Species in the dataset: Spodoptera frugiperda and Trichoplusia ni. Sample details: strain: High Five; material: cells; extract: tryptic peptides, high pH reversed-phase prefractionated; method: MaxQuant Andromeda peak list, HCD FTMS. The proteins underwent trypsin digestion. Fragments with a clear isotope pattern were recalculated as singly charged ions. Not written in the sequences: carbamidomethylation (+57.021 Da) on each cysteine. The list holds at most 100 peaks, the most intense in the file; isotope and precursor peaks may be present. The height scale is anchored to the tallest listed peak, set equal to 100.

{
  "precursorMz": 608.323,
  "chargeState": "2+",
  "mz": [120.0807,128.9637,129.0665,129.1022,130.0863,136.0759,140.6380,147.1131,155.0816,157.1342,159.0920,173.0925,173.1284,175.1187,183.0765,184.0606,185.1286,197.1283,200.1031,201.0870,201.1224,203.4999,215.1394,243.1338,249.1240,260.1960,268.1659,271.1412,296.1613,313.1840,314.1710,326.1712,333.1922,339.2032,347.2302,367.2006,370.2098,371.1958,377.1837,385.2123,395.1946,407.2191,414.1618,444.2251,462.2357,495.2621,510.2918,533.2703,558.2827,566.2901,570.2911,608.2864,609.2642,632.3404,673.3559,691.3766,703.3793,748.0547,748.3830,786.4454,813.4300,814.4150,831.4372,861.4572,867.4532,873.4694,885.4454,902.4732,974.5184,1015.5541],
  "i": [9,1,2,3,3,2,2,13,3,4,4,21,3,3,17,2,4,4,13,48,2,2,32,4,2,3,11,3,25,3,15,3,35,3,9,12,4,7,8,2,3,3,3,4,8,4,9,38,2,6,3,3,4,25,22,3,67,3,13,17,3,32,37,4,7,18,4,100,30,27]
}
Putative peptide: EAIAQAVAEWK - 99%
Mods: none
Formula: C55H86N14O17
Protein: Pre-mRNA-splicing factor ISY1 homolog (LOC113495068, A0A7E5VMA9)
Protein's organism: Trichoplusia ni
Explained peaks:
y1: 147.11
y2: 333.19
y3: 462.24
y4: 533.27
y5: 632.34
y6: 703.38
y7: 831.44
y8: 902.47
y9: 1015.55
b2: 201.09
b3: 314.17
b4: 385.21
y1-H2O: 129.10
y1-NH3: 130.09
y3-H2O: 444.23
y7-H2O: 813.43
y7-NH3: 814.42
y7-H2O^2+: 407.22
y8-NH3: 885.45
b2-H2O: 183.08
b3-H2O: 296.16
b4-H2O: 367.20
b5-H2O: 495.26
b6-H2O: 566.29
a2: 173.09
int. AI-CO: 157.13
int. AI: 185.13
int. AQ: 200.10
int. AQA: 271.14
int. AQAV: 370.21
int. AVAE: 371.20
Imm-W: 159.09